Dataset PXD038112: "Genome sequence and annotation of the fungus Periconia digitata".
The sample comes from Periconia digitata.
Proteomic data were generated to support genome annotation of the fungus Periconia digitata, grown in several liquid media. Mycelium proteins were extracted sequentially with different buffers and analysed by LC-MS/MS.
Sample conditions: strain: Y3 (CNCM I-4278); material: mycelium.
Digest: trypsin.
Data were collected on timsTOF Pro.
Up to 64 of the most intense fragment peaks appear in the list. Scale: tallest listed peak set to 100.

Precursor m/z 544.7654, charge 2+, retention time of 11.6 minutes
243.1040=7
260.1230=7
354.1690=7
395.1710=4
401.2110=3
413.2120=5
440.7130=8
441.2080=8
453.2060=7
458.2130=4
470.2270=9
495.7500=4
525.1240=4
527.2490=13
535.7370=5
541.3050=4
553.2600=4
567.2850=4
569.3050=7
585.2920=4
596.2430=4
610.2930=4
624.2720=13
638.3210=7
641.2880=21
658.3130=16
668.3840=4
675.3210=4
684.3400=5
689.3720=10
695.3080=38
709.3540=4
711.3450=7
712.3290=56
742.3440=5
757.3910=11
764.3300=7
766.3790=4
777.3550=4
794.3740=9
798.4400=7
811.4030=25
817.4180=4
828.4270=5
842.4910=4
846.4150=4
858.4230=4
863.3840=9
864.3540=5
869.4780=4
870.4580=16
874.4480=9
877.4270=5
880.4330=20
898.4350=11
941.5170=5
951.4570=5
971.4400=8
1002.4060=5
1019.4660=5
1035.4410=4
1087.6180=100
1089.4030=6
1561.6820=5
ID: NQAVNGGAVSAT
Confidence in the match: 99%
Could also be: none in contention
Monoisotopic mass: 1087.5258 Da; Mass error: -8.8 ppm; Explained intensity: 43%; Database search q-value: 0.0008; Protein match: Nuclear segregation protein (PDIGIT_LOCUS7696, A0A9W4UHY6); Protein positions: 465-476
Explained peaks:
b2 243.1040
y3-H2O 260.1230
b4 413.2120
b5 527.2490
b7-NH3 624.2720
b7 641.2880
y8-H2O 658.3130
b8-NH3 695.3080
b8 712.3290
y9-H2O 757.3910
b9-NH3 794.3740
b9 811.4030
y10-H2O 828.4270
y10 846.4150
b10-H2O 880.4330
b10 898.4350
b11-H2O 951.4570